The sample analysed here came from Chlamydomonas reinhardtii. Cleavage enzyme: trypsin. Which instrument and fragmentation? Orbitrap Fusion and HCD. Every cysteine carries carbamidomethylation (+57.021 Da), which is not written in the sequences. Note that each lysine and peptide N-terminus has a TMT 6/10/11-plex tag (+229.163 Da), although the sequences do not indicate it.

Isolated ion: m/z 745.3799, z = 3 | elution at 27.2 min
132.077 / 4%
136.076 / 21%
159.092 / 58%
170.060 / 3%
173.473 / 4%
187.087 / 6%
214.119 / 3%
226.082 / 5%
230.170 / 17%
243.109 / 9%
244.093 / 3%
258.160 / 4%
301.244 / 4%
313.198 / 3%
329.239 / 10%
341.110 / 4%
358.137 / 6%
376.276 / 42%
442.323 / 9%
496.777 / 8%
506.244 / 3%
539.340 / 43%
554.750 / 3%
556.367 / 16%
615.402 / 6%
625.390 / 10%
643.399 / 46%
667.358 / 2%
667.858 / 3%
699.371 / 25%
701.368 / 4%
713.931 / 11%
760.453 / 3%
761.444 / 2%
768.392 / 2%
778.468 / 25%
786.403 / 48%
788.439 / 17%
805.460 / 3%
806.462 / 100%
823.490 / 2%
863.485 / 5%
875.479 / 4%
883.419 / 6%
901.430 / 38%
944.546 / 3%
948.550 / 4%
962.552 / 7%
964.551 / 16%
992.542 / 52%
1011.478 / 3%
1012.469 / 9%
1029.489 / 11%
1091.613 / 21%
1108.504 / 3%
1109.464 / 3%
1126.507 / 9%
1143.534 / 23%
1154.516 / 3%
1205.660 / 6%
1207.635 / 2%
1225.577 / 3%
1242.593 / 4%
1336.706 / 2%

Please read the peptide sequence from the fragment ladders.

The precursor at m/z 745.3799 with charge 3+ has a neutral mass of 2233.118 Da.

y ladder, read from the C-terminal end, beginning with water plus a proton (19.018):
y1 376.276: +357.258 = K(+229.16)
y2 539.340: +163.064 = Y
y3 699.371: +160.031 = C(+57.02)
y4 786.403: +87.032 = S
y5 901.430: +115.027 = D
y6 1029.489: +128.059 = Q
y7 1143.534: +114.045 = N
y8 1242.593: +99.059 = V
The whole peptide (MH+) lies 991.53 above the last y ion, matching a stretch that the mass alone does not identify

Start at 1.007 (a proton) and follow the b series from the N-terminus:
b1 329.239: +328.232 = V with the terminal +229.16
b2 442.323: +113.084 = L/I
b3 556.367: +114.044 = N
b4 643.399: +87.032 = S
b5 806.462: +163.063 = Y
b6 992.542: +186.080 = W
b7 1091.613: +99.071 = V
b8 1205.660: +114.047 = N

The spectrum matches VLNSYWVNQDSCYK, whose calculated mass is 2233.124 Da. The ladders do not distinguish L from I.

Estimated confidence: 99%
Peak labels: 136.08 -> imm Y; 159.09 -> imm W; 214.12 -> VN internal; 230.17 -> tag ion; 243.11 -> NQ internal; 244.09 -> QD internal; 301.24 -> a1; 329.24 -> b1; 358.14 -> NQD internal; 376.28 -> y1; 442.32 -> b2; 506.24 -> y6-H2O^2; 539.34 -> y2; 556.37 -> b3; 615.40 -> a4; 625.39 -> b4-H2O; 643.40 -> b4; 699.37 -> y3; 768.39 -> y4-H2O; 778.47 -> a5; 786.40 -> y4; 806.46 -> b5; 883.42 -> y5-H2O; 901.43 -> y5; 964.55 -> a6; 992.54 -> b6; 1011.48 -> y6-H2O; 1012.47 -> y6-NH3; 1029.49 -> y6; 1091.61 -> b7; 1126.51 -> y7-NH3; 1143.53 -> y7; 1205.66 -> b8; 1225.58 -> y8-NH3; 1242.59 -> y8